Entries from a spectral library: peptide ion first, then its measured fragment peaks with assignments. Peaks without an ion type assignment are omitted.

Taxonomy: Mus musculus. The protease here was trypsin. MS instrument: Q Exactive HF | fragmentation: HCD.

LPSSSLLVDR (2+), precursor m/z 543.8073
mz[158.092]=73 [y1-NH3]
mz[175.118]=530 [y1]
mz[183.148]=264 [a2]
mz[211.143]=239 [b2]
mz[290.145]=50 [y2]
mz[389.213]=157 [y3]
mz[487.267]=653 [y9++]
mz[502.295]=220 [y4]
mz[615.379]=164 [y5]
mz[702.412]=208 [y6]
mz[789.445]=466 [y7]
mz[858.465]=85 [y8-H2O]
mz[876.475]=999 [y8]
mz[973.527]=330 [y9]
P(correct): 99%

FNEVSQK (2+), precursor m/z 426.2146
mz[120.080]=999 [imm F]
mz[129.102]=347 [y1-H2O]
mz[130.086]=191 [y1-NH3]
mz[147.112]=397 [y1]
mz[234.122]=59 [a2]
mz[245.091]=80 [b2-NH3]
mz[258.143]=50 [y2-NH3]
mz[262.116]=110 [b2]
mz[362.202]=230 [y3]
mz[374.132]=33 [b3-NH3]
mz[461.270]=95 [y4]
mz[572.302]=50 [y5-H2O]
mz[590.312]=117 [y5]
mz[687.331]=65 [y6-NH3]
mz[704.354]=185 [y6]
P(correct): 99%

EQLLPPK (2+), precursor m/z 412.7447
mz[129.102]=133 [y1-H2O]
mz[130.086]=76 [y1-NH3]
mz[147.112]=140 [y1]
mz[226.154]=57 [y2-H2O]
mz[240.096]=275 [b2-H2O]
mz[241.081]=43 [b2-NH3]
mz[244.164]=373 [y2]
mz[258.107]=83 [b2]
mz[323.207]=38 [y3-H2O]
mz[341.217]=999 [y3]
mz[353.180]=219 [b3-H2O]
mz[371.191]=38 [b3]
mz[454.300]=73 [y4]
mz[567.383]=39 [y5]
P(correct): 99%

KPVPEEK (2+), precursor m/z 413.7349
mz[129.102]=397 [y1-H2O]
mz[130.086]=98 [y1-NH3]
mz[147.112]=148 [y1]
mz[169.133]=141 [int. PV-CO]
mz[197.128]=87 [int. PV]
mz[199.107]=20 [int. PE-CO]
mz[208.144]=13 [b2-H2O]
mz[209.127]=27 [b2-NH3]
mz[226.154]=47 [b2]
mz[227.101]=88 [int. PE]
mz[258.143]=138 [y2-H2O]
mz[276.154]=202 [y2]
mz[307.211]=93 [b3-H2O]
mz[308.195]=30 [b3-NH3]
mz[325.222]=113 [b3]
mz[349.688]=60 [y6++]
mz[356.144]=150 [int. PEE]
mz[387.184]=30 [y3-H2O]
mz[404.730]=21 [parent-H2O++]
mz[405.194]=16 [y3]
mz[405.223]=125 [parent-NH3++]
mz[423.222]=28 [int. PVPE]
mz[484.238]=69 [y4-H2O]
mz[502.249]=999 [y4]
mz[533.308]=11 [b5-H2O]
mz[534.290]=31 [b5-NH3]
mz[551.317]=77 [b5]
mz[552.264]=35 [int. PVPEE]
mz[583.307]=12 [y5-H2O]
mz[601.318]=115 [y5]
mz[680.358]=72 [b6]
mz[698.369]=526 [y6]
P(correct): 99%

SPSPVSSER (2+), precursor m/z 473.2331
mz[157.096]=778 [a2]
mz[158.092]=86 [y1-NH3]
mz[167.081]=60 [b2-H2O]
mz[175.118]=433 [y1]
mz[185.091]=701 [b2]
mz[254.112]=70 [b3-H2O]
mz[272.122]=157 [b3]
mz[337.676]=320 [y6++]
mz[372.185]=97 [y7-H2O++]
mz[391.193]=55 [y3]
mz[429.717]=55 [y8++]
mz[478.223]=414 [y4]
mz[577.293]=238 [y5]
mz[674.344]=999 [y6]
mz[743.368]=44 [y7-H2O]
mz[761.376]=671 [y7]
mz[858.425]=46 [y8]
P(correct): 99%

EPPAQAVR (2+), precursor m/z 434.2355
mz[158.092]=85 [y1-NH3]
mz[175.118]=859 [y1]
mz[199.107]=72 [a2]
mz[209.091]=169 [b2-H2O]
mz[257.159]=76 [y2-NH3]
mz[297.154]=55 [int. PAQ]
mz[312.675]=294 [y6-NH3++]
mz[321.189]=999 [y6++]
mz[345.224]=85 [y3]
mz[369.715]=60 [y7++]
mz[473.282]=107 [y4]
mz[544.319]=119 [y5]
mz[624.349]=94 [y6-NH3]
mz[641.371]=615 [y6]
P(correct): 99%